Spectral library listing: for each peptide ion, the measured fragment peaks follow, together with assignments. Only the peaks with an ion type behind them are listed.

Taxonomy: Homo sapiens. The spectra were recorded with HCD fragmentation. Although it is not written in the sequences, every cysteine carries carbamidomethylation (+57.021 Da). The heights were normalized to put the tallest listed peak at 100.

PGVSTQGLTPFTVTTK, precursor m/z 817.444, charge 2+
120.08 17 immonium F
127.09 12 a2
129.10 53 y1-H2O
130.09 15 y1-NH3
147.11 25 y1
155.08 100 b2
199.11 18 int TP
212.10 28 int TQ-H2O
217.13 13 int PF-CO
226.15 23 a3
230.11 11 int TQ
244.13 7 int GVS
245.13 12 int PF
248.16 22 y2
254.15 35 b3
323.17 20 b4-H2O
328.16 25 int TPF-H2O
341.18 19 b4
346.17 30 int TPF
349.21 38 y3
424.22 11 b5-H2O
448.28 7 y4
546.29 11 int PFTVT
549.32 21 y5
570.28 6 b6
793.44 71 y7
823.43 13 b9-H2O
841.44 16 b9
894.49 23 y8
1064.60 35 y10
1175.63 13 y11-NH3
1192.65 19 y11
1380.73 14 y13
Reliability: 0.99

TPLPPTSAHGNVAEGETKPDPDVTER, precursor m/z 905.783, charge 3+
199.11 33 b2
294.18 15 b3-H2O
312.19 20 b3
341.18 9 int KPD
504.28 20 y4
528.77 7 y9^2
591.29 7 int PPTSAH
706.35 8 b15-H2O^2
716.36 100 y6
802.05 77 y23^3
831.38 20 y7
907.44 6 y17^2
928.44 81 y8
975.97 12 y18^2
1055.52 9 b11-H2O
1105.51 6 y21^2
1145.55 7 y22-NH3^2
1154.05 24 y22^2
1157.58 9 y10
1172.59 24 b12
1193.56 8 y23-H2O^2
1202.58 56 y23^2
1259.11 10 y24^2
1343.64 8 y12
Reliability: 0.99

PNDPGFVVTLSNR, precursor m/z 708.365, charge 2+
120.08 3 immonium F
155.08 3 int PG
175.12 8 y1
184.11 7 a2
187.14 13 int TL-CO
212.10 25 b2
215.14 4 int TL
230.08 3 int ND
302.15 6 int PGF
310.10 8 b3-NH3
327.13 78 b3
376.19 12 y3
401.22 7 int PGFV
464.18 4 b5-NH3
481.20 4 b5
489.28 7 y4
500.29 5 int PGFVV
545.31 12 y10^2
590.33 24 y5
600.27 3 a6
611.24 6 b6-NH3
628.27 8 b6
689.39 34 y6
699.36 5 p-H2O^2
727.34 8 b7
788.46 33 y7
826.40 3 b8
935.53 11 y8
992.55 17 y9
1072.58 3 y10-NH3
1089.60 100 y10
1204.63 23 y11
1318.68 7 y12
Reliability: 0.99

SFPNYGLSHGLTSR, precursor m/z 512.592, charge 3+
110.07 8 immonium H
120.08 19 immonium F
136.08 9 immonium Y
175.12 5 y1
184.11 5 int PN-CO
187.14 8 int LT-CO
201.12 2 int LS
207.11 100 a2
212.10 27 int PN
215.14 2 int LT
235.11 11 b2
335.13 3 int NYG
335.69 11 y6^2
363.20 7 y3
375.17 5 int PNY
379.20 8 y7^2
432.19 2 int PNYG
434.56 56 y12^3
435.74 3 y8^2
464.25 19 y9^2
476.28 2 y4
533.30 32 y5
536.78 2 y10-H2O^2
545.79 36 y10^2
594.30 7 y11-NH3^2
602.81 31 y11^2
642.32 3 y12-H2O^2
642.82 9 y12-NH3^2
651.33 73 y12^2
670.36 16 y6
740.37 2 y7-NH3
757.40 26 y7
870.48 7 y8
927.50 24 y9
1090.56 14 y10
1204.60 3 y11
Reliability: 0.99